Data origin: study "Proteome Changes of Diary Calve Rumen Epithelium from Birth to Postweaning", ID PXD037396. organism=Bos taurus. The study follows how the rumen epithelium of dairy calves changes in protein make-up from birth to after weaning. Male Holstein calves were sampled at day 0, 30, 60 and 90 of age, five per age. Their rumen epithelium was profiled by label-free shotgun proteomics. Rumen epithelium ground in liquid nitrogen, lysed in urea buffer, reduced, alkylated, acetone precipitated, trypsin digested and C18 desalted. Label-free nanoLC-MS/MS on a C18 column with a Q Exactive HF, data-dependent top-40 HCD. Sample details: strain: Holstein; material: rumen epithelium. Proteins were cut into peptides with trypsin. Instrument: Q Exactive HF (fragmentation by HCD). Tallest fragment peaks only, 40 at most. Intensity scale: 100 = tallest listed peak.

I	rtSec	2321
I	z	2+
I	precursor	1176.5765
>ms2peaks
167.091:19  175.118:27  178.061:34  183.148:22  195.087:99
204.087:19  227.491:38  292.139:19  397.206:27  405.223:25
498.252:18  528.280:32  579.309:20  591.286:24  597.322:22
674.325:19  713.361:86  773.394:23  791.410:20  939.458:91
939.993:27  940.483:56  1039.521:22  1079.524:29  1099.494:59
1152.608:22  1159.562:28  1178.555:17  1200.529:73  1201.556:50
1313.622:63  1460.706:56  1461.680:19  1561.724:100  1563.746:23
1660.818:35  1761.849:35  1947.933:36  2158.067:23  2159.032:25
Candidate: GHPLGETVTFLTC[+57.0215]PEPQQGQR
Certainty: 99%
Mods: carbamidomethylation on C13 | Molecular formula: C101H158N30O33S | Intensity explained: 72% | Bond coverage: 13 of 20 | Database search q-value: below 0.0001 | Protein: Fatty acid synthase (FASN, Q71SP7) | Position in protein: 1352-1372 | Species: Bos taurus | Observed mass: 2351.138 Da | Order taken from the database: G1-H2, G5-E6, P14-E15, P16-Q20
Identified fragments: a2 (167.091), y1 (175.118), b2 (195.087), b3 (292.139), int. PLGE (397.206), b4 (405.223), int. PLGET (498.252), b6 (591.286), int. PLGETV (597.322), b7-H2O (674.325), y6 (713.361), b8-H2O (773.394), b8 (791.410), y8 (939.458), b10 (1039.521), y19²⁺ (1079.524), y9 (1099.494), b11 (1152.608), y10 (1200.529), y11 (1313.622), y12 (1460.706), y13 (1561.724), y14 (1660.818), y15 (1761.849), y17 (1947.933), y19 (2158.067)